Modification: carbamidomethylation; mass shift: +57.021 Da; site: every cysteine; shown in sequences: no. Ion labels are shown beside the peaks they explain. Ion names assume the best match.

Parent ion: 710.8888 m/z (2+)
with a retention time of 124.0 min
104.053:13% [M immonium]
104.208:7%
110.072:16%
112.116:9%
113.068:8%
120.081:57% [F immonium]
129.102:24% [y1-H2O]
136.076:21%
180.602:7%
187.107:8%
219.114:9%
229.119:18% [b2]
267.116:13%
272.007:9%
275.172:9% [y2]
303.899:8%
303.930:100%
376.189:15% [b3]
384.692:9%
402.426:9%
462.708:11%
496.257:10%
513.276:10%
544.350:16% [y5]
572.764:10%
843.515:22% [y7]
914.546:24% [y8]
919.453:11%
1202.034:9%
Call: LDFMAWLGVIQK, 0.99
Chemical formula: C68H105N15O16S | Error: +3.2 ppm | Explained intensity: 40% | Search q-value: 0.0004 | Residues whose order the peaks leave open: L1-D2, W6-L7, G8-I10, Q11-K12

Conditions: The sample was taken from Mus musculus. Sample conditions: genotype: wild type; health: healthy. The sample was digested using trypsin. Peptides were fragmented with HCD and the spectra were recorded on Q Exactive HF-X.